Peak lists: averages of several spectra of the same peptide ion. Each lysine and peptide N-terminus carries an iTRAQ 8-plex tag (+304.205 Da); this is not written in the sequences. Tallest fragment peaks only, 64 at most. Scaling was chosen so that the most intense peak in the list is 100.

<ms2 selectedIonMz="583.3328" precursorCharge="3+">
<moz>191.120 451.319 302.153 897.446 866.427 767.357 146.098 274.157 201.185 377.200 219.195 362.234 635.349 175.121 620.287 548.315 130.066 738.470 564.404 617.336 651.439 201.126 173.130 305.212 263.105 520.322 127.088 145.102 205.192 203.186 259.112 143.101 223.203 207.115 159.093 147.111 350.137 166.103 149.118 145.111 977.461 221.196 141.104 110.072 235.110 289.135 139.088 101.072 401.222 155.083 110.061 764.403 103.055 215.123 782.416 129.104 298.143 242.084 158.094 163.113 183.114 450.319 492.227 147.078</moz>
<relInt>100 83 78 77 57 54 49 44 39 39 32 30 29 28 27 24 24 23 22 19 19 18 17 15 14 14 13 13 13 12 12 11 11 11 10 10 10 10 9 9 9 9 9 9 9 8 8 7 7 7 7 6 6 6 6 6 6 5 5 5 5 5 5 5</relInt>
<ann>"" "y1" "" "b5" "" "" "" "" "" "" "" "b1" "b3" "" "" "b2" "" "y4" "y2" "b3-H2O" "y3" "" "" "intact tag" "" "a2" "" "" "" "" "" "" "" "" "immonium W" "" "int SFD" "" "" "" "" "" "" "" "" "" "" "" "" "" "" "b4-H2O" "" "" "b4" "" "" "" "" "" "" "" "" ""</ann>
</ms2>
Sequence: GWSFDISSLK
Match confidence: 99%
Modifications: only the fixed ones | Cleavages seen: 9 of 9

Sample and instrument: The sample was sourced from Escherichia coli. How were the ions fragmented? By HCD.